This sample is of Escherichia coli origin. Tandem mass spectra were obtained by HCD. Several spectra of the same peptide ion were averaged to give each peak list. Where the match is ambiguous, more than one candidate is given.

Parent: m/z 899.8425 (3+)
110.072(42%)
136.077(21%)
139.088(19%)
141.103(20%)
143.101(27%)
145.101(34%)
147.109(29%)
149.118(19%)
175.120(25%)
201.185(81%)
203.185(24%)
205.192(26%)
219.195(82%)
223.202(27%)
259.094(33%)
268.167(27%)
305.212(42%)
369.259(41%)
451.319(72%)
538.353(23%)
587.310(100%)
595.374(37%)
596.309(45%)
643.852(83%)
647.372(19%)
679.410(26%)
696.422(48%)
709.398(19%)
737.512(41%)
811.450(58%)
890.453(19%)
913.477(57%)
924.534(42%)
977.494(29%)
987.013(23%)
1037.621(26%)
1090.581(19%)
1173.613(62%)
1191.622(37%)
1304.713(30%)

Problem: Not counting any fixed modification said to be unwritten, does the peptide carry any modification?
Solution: Yes, the following: an iTRAQ 8-plex tag on the N-terminus and an iTRAQ 8-plex tag on K21.

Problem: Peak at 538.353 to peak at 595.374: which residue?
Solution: A difference of 57.021 is observed; it matches glycine (G), residue mass 57.021.

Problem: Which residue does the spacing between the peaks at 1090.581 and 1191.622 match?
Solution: gap=101.041; residue=threonine (T); residue mass=101.048

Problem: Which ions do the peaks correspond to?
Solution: 451.319 (y1), 1173.613 (b9-H2O), 811.450 (y5), 696.422 (y4), 305.212 (cleaved tag), 924.534 (y6), 1191.622 (b9), 595.374 (y3), 1304.713 (b10), 977.494 (b7), 1037.621 (y7), 538.353 (y2), 647.372 (b3), 1090.581 (b8), 890.453 (b6)

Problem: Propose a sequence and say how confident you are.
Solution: (itraq8)-NVEEGGSLTIIATALIDTGSK(itraq8)
Estimated probability: 99%
Alternative assignments: none in contention

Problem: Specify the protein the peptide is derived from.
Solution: Transcription termination factor Rho (rho, P0AG30), residues 306 to 326.

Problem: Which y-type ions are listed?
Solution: y1, y2, y3, y4, y5, y6 and y7.